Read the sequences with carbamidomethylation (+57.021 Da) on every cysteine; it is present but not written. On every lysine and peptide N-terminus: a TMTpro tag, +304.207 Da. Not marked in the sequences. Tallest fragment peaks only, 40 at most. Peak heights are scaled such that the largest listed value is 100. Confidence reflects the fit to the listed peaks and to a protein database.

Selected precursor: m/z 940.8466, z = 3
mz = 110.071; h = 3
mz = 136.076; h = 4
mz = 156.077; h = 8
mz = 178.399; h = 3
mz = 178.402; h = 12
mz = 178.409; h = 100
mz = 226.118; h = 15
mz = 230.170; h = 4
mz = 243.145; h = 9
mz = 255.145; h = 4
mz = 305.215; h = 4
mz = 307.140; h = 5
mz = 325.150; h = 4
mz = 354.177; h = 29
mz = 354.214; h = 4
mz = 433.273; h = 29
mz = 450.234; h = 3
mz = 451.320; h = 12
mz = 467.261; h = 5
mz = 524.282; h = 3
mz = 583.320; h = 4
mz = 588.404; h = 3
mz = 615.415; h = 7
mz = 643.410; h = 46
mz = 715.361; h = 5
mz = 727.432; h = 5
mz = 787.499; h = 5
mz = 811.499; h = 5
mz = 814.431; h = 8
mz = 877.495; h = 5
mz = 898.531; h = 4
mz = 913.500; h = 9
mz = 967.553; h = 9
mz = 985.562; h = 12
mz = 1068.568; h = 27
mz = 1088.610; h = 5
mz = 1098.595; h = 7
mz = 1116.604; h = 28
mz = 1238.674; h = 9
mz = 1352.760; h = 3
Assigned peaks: 156.08 is y(1)+ +H; 255.15 is y(2)+ +V; 354.21 is y(3)+ +V; 583.32 is y(5)+ +TQ; 1068.57 is y(10)+; 1238.67 is y(12)+ +GI; 433.27 is b(1)+ +Q; 643.41 is b(3)+ +PI; 811.50 is b(5)+ +PA; 898.53 is b(6)+ +S; 985.56 is b(7)+ +S; 1116.60 is b(8)+ +M; 967.55 is b(7)-H2O+; 1098.60 is b(8)-H2O+; 615.42 is a(3)+; 1088.61 is a(8)+; 226.12 is int(PQ); 354.18 is int(PQQ); 467.26 is int(PQQI); 524.28 is int(PQQIG); 110.07 is Imm-H; 305.22 is tag ion
Shortlist: {"QPIPASSMPQQIGIPTSSLTQVVH": "99%"}
Modifications: only the fixed ones
Elemental formula: C118[13C]7H207N31[15N]2O38S
Calculated monoisotopic mass: 2819.5176 Da
Error: +0.1 ppm
Explained intensity: 57%
Source protein: Serine/threonine-protein kinase WNK1 (WNK1, Q9H4A3)
Protein positions: 1229-1252
Residues whose order the peaks leave open: P2-I3, P4-A5, P9-I12, G13-I14, P15-L19, T20-Q21

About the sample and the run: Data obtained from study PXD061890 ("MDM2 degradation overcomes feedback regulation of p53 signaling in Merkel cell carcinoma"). organism=Homo sapiens. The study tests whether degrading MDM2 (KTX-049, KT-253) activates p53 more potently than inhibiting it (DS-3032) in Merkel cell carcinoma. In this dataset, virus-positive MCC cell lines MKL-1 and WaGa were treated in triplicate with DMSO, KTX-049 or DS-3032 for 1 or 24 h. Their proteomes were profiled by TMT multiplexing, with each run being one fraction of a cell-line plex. The protease used was trypsin. The measurements used Orbitrap Fusion Lumos as the mass spectrometer and HCD for fragmentation.